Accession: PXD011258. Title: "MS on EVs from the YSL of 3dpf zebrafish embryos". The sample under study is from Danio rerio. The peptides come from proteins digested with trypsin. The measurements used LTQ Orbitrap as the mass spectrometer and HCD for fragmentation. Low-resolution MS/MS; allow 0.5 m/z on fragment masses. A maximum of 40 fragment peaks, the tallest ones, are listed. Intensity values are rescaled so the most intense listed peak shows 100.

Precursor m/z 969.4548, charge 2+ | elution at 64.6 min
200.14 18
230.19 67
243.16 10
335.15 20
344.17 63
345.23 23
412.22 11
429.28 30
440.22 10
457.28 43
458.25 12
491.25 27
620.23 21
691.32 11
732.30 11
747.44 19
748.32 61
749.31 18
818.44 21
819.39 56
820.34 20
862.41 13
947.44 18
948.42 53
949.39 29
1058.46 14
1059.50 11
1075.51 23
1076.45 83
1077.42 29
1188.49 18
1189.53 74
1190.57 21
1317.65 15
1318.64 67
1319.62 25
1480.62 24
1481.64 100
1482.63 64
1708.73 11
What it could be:
  TQNIYELQEAGAQ[Deamidated]GVC[Carbamidomethyl]R (0.98)
Formula: C80H128N24O30S | Theoretical neutral mass: 1936.8949 Da | Error: +0.1 ppm | Bonds covered: 12 of 16 | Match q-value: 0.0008 | Order taken from the database: T1-Q2, A12-Q13, G14-V15, C16-R17
Fragment matches: y2 +C[Carbamidomethyl]R (335.15); y4 +GV (491.25); y6 +AQ[Deamidated] (691.32); y7 +G (748.32); y8 +A (819.39); y9 +E (948.42); y10 +Q (1076.45); y11 +L (1189.53); y12 +E (1318.64); y13 +Y (1481.64); y15 +NI (1708.73); b2 +TQ (230.19); b3 +N (344.17); b4 +I (457.28); b6 +YE (749.31); b7 +L (862.41); b10 +QEA (1190.57); y10-H2O (1058.46); b4-NH3 (440.22); b6-NH3 (732.30); a4 (429.28); y5 or b5 (620.23); b4 isotope (458.25); y8 isotope (820.34); y9 isotope (949.39); y10 isotope (1077.42); y12 isotope (1319.62); y13 isotope (1482.63)